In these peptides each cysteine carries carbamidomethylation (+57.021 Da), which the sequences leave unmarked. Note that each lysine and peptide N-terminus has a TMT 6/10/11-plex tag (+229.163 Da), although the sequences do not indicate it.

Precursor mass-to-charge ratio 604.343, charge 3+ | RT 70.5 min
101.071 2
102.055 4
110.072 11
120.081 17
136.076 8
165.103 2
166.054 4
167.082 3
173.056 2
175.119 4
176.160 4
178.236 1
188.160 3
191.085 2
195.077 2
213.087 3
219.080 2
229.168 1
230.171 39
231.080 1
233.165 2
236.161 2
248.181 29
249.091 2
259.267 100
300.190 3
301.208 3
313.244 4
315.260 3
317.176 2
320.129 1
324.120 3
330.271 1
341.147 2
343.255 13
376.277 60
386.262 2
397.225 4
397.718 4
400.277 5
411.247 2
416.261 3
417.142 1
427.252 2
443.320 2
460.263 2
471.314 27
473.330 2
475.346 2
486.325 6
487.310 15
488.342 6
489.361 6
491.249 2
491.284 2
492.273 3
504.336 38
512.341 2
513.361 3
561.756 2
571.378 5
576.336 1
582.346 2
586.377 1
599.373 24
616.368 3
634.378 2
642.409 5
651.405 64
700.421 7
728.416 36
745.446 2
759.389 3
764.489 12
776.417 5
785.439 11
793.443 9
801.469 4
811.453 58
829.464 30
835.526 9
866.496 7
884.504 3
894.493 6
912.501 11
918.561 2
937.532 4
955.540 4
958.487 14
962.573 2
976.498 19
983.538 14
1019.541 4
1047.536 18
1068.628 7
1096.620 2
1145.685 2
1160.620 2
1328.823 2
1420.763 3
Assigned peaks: 376.277: y1; 504.336: y2; 651.405: y3; 764.489: y4; 835.526: y5; 343.255: b1; 471.314: b2; 599.373: b3; 728.416: b4; 829.464: b5; 976.498: b6; 1047.536: b7; 1160.620: b8; 486.325: y2-H2O; 487.310: y2-NH3; 634.378: y3-NH3; 918.561: y6-CH4SO; 582.346: b3-NH3; 811.453: b5-H2O; 912.501: b6-CH4SO; 958.487: b6-H2O; 983.538: b7-CH4SO; 1096.620: b8-CH4SO; 315.260: a1; 443.320: a2; 571.378: a3; 700.421: a4; 801.469: a5; 1019.541: a7; 191.085: int M[Oxidation]A-CO; 219.080: int M[Oxidation]A; 231.080: int TM[Oxidation]-H2O; 249.091: int TM[Oxidation]; 320.129: int TM[Oxidation]A; 101.071: imm. Q; 102.055: imm. E; 120.081: imm. F; 230.171: whole tag
Assignment: LQQETM[Oxidation]ALFQK (confidence 99%)
Calculated monoisotopic mass: 1810.0065 Da
Cleavages seen: 10 of 10
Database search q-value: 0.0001
Source protein: Membrane protein insertase MisCA (misCA, Q01625)
Protein positions: 115-125
Order not shown by the fragments: none

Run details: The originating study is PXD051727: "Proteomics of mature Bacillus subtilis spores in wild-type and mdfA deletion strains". Origin (species): Bacillus subtilis PY79. The digestion used trypsin. MS used: Orbitrap Fusion.